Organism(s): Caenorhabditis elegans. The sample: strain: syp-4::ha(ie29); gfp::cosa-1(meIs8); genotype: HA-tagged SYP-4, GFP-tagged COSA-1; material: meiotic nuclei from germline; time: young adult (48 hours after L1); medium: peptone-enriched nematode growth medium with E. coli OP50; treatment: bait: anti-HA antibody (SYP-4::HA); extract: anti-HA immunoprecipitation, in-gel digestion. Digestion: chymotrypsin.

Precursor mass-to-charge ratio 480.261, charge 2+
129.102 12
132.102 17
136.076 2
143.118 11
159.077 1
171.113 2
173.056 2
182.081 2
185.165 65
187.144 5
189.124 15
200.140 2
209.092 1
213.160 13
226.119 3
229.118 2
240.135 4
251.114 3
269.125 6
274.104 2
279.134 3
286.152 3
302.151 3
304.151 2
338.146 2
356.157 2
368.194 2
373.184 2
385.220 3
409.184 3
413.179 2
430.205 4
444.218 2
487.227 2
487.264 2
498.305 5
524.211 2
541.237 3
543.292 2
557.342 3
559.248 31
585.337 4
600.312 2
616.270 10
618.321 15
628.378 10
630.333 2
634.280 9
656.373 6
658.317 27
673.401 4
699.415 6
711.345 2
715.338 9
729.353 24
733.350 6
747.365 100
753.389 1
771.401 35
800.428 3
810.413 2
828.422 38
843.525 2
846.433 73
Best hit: IVERSADGL - 0.99
Molecular formula: C40H70N12O15 | Bond coverage: 8 of 8 | From protein: Short/branched chain specific acyl-CoA dehydrogenase, mitochondrial (acdh-1, H2KZG6) | Protein positions: 227-235 | Organism: Caenorhabditis elegans | Precursor neutral mass: 958.507 Da | Order not fixed by the main ion series: none
Assigned peaks: y1 at 132.102, int SA at 159.077, y2-18 at 171.113, int DG at 173.056, a2 at 185.165, y2 at 189.124, b2 at 213.160, int VE at 229.118, int SAD at 274.104, int ER at 286.152, y3 at 304.151, int ERS at 373.184, int VER at 385.220, int RSAD at 430.205, int ERSA at 444.218, b4 at 498.305, a5 at 557.342, b5 at 585.337, y6-18 at 600.312, y6 at 618.321, a6 at 628.378, b6 at 656.373, y7-18 at 729.353, y7 at 747.365, b7-18 at 753.389, b7 at 771.401, a8 at 800.428, b8-18 at 810.413, b8 at 828.422, y8 at 846.433